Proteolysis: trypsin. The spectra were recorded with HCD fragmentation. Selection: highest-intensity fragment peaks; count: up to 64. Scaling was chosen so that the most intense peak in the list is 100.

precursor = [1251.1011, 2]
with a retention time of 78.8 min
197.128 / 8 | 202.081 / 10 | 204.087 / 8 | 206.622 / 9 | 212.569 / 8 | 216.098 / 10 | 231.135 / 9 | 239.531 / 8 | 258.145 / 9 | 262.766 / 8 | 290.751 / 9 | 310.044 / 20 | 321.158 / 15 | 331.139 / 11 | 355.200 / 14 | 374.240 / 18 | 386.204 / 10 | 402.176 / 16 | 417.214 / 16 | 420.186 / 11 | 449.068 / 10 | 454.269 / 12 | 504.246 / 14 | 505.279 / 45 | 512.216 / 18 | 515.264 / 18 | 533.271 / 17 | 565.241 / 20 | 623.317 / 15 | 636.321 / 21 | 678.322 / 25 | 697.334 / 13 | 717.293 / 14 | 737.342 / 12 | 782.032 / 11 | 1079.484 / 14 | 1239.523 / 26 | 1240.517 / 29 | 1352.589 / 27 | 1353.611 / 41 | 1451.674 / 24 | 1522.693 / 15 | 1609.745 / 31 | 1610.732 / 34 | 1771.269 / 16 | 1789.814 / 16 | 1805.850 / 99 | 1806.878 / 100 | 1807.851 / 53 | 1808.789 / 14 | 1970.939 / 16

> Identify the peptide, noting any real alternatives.
ALSGGFYPVSAVLC(+57.02)DDNVMMNIK - 99%

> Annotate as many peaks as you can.
1805.850  y16
505.279  y4
1609.745  y14
1240.517  y10 13C
1352.589  y11
1239.523  y10
678.322  b7-H2O
1451.674  y12
636.321  y5
374.240  y3
515.264  b6-H2O
533.271  b6
1522.693  y13
355.200  int PVSA
1079.484  y9
454.269  int PVSAV
202.081  int SGG
386.204  b5
258.145  int LSG

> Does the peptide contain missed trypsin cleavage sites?
No missed sites.

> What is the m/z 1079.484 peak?
m/z 1079.484, ion y9, the last 9 residues (DDNVMMNIK), charge 1+.

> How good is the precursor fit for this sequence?
Theoretical m/z = 1251.0973, thus error = +3.0 ppm.

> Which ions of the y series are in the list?
y3, y4, y5, y9, y10, y11, y12, y13, y14 and y16.